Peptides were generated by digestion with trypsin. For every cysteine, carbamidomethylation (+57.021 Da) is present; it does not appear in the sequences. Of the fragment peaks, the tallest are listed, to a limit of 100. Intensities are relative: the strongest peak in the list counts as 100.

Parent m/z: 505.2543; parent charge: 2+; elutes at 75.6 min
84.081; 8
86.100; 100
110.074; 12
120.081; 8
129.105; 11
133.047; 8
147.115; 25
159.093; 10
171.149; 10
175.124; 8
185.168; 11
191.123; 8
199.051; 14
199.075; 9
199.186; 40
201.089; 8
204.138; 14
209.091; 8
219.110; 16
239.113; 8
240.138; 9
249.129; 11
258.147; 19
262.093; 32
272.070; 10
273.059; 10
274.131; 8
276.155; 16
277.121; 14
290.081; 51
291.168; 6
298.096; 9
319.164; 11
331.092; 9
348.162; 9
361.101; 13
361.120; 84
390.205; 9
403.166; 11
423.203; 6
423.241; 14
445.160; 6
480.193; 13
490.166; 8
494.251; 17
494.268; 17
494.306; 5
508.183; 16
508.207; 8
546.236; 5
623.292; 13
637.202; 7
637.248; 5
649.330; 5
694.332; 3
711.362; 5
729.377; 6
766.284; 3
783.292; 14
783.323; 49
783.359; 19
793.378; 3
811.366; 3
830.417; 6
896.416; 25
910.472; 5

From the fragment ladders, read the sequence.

Converting the precursor at m/z 505.2543 (2+) to neutral mass gives 1008.494 Da.

Beginning at water plus a proton (19.018), read the y ions from the C-terminus:
y1 147.115: +128.097 = K
y2 276.155: +129.040 = E
y4 494.268: +218.113 = possibly A + F
y5 623.292: +129.024 = E
y6 783.323: +160.031 = C(+57.02)
y7 896.416: +113.093 = L/I
Intact peptide (MH+) less the final y ion: 113.09 = L/I

Together the steps give LLCE(218.113 Da)EK, with each open stretch written as its mass. Leu and Ile weigh the same, so both are written L.

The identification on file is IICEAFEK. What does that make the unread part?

218.113: AF, 218.106 by calculation
Total: 1008.495 Da calculated, 1008.494 Da from the precursor.

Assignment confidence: 0.98
Matched peaks: {"imm(K-NH3)": 84.081, "imm(F)": 120.081, "y1": 147.115, "y2-H2O": 258.147, "y2": 276.155, "y4": 494.268, "y5": 623.292, "y6": 783.323, "y7": 896.416}